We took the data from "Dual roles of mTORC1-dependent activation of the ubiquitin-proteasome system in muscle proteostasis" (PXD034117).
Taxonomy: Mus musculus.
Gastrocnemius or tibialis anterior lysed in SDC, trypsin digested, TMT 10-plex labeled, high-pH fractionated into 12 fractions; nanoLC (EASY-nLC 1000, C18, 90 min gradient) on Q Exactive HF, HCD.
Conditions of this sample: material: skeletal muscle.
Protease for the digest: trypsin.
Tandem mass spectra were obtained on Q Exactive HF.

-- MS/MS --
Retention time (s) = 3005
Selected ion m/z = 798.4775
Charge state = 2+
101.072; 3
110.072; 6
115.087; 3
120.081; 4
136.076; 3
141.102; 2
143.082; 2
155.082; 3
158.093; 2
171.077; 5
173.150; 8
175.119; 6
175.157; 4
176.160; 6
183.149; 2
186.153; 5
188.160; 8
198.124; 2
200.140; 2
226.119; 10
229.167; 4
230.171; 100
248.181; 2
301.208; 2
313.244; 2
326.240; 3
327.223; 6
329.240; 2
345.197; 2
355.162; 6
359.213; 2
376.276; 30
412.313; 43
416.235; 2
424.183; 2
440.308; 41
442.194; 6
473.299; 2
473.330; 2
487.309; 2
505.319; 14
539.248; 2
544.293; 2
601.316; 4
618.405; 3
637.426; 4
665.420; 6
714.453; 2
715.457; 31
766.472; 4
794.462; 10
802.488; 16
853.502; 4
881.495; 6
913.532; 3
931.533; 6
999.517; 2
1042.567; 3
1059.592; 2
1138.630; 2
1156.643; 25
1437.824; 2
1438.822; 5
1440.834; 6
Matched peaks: 101.072 [imm(Q)] | 198.124 [int(PQ-28)] | 226.119 [int(PQ)] | 230.171 [cleaved tag] | 327.223 [b(1)] | 355.162 [int(PQE)] | 376.276 [y(1)] | 412.313 [a(2)] | 440.308 [b(2)] | 442.194 [int(PQES)] | 487.309 [y(2)-18] | 505.319 [y(2)] | 539.248 [int(PQESP)] | 618.405 [y(3)] | 637.426 [a(4)] | 665.420 [b(4)] | 715.457 [y(4)] | 766.472 [a(5)] | 794.462 [b(5)] | 802.488 [y(5)] | 853.502 [a(6)] | 881.495 [b(6)] | 931.533 [y(6)] | 1042.567 [y(7)-17] | 1059.592 [y(7)] | 1138.630 [y(8)-18] | 1156.643 [y(8)]
Top candidate: (+229.16)-PLPQESPIEK(+229.16)
Match confidence: 99%
Mass error: +4.3 ppm | Species: Mus musculus | Order not fixed by the main ion series: none